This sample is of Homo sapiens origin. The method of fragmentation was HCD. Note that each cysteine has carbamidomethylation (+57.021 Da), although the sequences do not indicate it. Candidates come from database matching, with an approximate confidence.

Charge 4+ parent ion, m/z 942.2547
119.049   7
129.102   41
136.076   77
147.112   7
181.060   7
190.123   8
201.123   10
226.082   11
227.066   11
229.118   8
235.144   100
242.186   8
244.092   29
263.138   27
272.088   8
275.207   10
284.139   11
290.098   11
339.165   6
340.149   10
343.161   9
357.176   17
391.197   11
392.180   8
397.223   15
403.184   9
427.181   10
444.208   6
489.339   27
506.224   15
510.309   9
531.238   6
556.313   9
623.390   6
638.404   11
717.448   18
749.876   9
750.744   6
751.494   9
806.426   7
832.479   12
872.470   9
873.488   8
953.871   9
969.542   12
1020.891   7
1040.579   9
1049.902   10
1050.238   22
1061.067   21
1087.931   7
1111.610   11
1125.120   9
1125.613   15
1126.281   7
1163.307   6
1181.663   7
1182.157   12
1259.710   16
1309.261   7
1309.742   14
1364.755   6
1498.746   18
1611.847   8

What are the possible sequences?
1) YVQDLSSDLQVGVIKPWLLLGSQDAAHDLDTLKK (very high, 99%)

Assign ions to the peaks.
y(1)-H2O = 129.102, imm. Y = 136.076, y(1) = 147.112, internal-LS = 201.123, internal-DL = 229.118, a(2) = 235.144, internal-IK = 242.186, internal-QD = 244.092, b(2) = 263.138, internal-SSD-H2O = 272.088, y(2) = 275.207, internal-PW = 284.139, internal-SSD = 290.098, internal-VQD = 343.161, internal-QDL = 357.176, b(3) = 391.197, internal-PWL = 397.223, internal-DLSS = 403.184, internal-QDLS = 444.208, y(4) = 489.339, b(4) = 506.224, internal-PWLL = 510.309, y(10)++ = 556.313, internal-PWLLL = 623.390, y(6) = 717.448, y(14)++ = 749.876, y(15)++ = 806.426, y(7) = 832.479, y(8) = 969.542, y(28)+++ = 1020.891, y(9) = 1040.579, y(29)+++ = 1049.902, y(29)+++ isotope = 1050.238, y(19)++ = 1061.067, y(10) = 1111.610, y(20)++ = 1125.120, b(20)-H2O++ = 1125.613, y(21)++ = 1181.663, y(21)++ isotope = 1182.157, y(23)++ = 1259.710, y(25)-NH3++ = 1364.755, y(14) = 1498.746, y(15) = 1611.847